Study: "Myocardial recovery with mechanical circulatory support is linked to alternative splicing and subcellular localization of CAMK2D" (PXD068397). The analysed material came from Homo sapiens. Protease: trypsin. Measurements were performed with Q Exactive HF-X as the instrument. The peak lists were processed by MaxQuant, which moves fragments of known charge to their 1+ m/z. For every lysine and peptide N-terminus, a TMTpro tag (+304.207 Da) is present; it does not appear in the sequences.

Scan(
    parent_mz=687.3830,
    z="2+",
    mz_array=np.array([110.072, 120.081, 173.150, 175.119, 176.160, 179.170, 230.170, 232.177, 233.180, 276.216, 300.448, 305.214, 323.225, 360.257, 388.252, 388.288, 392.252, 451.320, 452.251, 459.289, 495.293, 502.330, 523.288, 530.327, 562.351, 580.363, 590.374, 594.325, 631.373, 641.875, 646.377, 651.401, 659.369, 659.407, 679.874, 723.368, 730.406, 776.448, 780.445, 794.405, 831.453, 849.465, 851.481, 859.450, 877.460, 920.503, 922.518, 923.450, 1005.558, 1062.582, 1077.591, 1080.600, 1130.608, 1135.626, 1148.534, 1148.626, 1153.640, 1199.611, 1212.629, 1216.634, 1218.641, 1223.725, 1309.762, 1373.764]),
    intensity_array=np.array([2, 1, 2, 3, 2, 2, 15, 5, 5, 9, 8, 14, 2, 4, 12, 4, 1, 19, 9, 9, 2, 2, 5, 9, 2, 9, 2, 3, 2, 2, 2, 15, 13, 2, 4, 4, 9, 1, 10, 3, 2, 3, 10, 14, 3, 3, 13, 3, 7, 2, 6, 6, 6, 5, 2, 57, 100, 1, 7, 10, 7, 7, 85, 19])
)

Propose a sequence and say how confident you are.
M[Oxidation]AAEAQ[Deamidated]K (prob. 99%)

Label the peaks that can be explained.
305.214 = whole tag, 451.320 = y1, 452.251 = b1, 459.289 = b2-CH4SO, 495.293 = a2, 523.288 = b2, 530.327 = b3-CH4SO, 562.351 = y2-H2O, 580.363 = y2, 594.325 = b3, 651.401 = y3, 659.369 = b4-CH4SO, 723.368 = b4, 730.406 = b5-CH4SO, 780.445 = y4, 794.405 = b5, 851.481 = y5, 859.450 = b6-CH4SO, 922.518 = y6, 923.450 = b6, 1373.764 = precursor